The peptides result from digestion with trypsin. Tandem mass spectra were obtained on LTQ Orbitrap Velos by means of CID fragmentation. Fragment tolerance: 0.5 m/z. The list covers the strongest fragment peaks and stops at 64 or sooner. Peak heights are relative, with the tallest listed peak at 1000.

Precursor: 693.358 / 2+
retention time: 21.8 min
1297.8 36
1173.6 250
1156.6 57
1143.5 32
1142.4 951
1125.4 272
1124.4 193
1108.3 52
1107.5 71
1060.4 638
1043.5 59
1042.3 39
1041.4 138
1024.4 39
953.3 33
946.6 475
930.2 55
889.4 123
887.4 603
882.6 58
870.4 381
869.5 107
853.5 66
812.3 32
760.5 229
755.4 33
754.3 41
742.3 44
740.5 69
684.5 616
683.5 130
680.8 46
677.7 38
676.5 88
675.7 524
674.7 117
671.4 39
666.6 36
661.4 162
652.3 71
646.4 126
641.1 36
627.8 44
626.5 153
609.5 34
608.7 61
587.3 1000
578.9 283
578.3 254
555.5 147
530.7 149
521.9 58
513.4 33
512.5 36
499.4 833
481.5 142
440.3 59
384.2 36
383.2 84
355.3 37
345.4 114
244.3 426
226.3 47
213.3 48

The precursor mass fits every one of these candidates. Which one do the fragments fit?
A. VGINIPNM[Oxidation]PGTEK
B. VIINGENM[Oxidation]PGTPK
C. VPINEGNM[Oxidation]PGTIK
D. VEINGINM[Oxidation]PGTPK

It's B: VIINGENM[Oxidation]PGTPK. Ion types: b and y; matched: 2 for A, 18 for B, 1 for C and 13 for D.

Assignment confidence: almost certain, 99%
Fragment matches: b2 at 213.3 | y2-18 at 226.3 | y2 at 244.3 | y3 at 345.4 | b4 at 440.3 | y5 at 499.4 | y10(2+) at 530.7 | y11(2+) at 587.3 | b6 at 626.5 | y6 at 646.4 | parent-18(2+) at 684.5 | b7 at 740.5 | y7-18 at 742.3 | y7 at 760.5 | b8-18 at 869.5 | b8-17 at 870.4 | b8 at 887.4 | y8 at 889.4 | y9 at 946.6 | b10-17 at 1024.4 | b10 at 1041.4 | b10+i at 1042.3 | y10-17 at 1043.5 | y10 at 1060.4 | b11-18 at 1124.4 | b11-17 at 1125.4 | b11 at 1142.4 | b11+i at 1143.5 | y11-17 at 1156.6 | y11 at 1173.6